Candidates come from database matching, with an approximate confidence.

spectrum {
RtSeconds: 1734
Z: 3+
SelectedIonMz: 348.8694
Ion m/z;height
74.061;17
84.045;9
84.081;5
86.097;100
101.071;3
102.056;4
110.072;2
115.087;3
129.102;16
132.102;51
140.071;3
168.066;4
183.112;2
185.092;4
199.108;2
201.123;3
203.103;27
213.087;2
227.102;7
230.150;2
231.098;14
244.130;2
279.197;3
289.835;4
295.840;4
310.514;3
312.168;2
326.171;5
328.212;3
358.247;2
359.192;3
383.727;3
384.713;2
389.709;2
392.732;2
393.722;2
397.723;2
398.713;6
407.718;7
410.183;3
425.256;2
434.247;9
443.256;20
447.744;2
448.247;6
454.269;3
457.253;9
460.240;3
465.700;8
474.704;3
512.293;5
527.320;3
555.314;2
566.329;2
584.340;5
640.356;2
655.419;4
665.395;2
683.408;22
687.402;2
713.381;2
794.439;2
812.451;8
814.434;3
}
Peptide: TEKTKPEVL
Chance of being right: 95%
Runners-up: none
Molecular formula: C46H81N11O16; Monoisotopic mass: 1043.5863 Da; Error: +0.1 ppm; Share of listed intensity explained: 61%; Bond coverage: 5 of 8; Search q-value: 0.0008; From protein: Filamin-A-interacting protein 1 (FILIP1, Q7Z7B0); Position in protein: 103-111; Neutral mass: 1043.586 Da
Peak identities:
m/z 74.061: a(1)
m/z 84.045: imm. E-18
m/z 84.081: imm. K-17
m/z 86.097: imm. L/I
m/z 102.056: imm. E
m/z 132.102: y(1)
m/z 199.108: internal PE-28
m/z 203.103: a(2)
m/z 213.087: b(2)-18
m/z 227.102: internal PE
m/z 230.150: internal KT
m/z 231.098: b(2)
m/z 326.171: internal PEV
m/z 358.247: internal KTK
m/z 359.192: b(3)
m/z 398.713: b(7)-18^2
m/z 407.718: b(7)^2
m/z 448.247: b(8)-18^2
m/z 454.269: internal KPEV
m/z 457.253: b(8)^2
m/z 460.240: b(4)
m/z 814.434: b(7)

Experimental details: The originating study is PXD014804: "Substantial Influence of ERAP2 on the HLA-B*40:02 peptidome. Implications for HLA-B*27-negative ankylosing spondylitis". The biological material was derived from Homo sapiens. Experimental condition: strain: HMy2.C1R transfected with HLA-B*40:02; material: B lymphoblastoid cells; extract: HLA class I-bound peptides (W6/32 immunoaffinity, acid elution). The spectra come from peptides that were not subjected to protease digestion. Instrument: Q Exactive, HCD.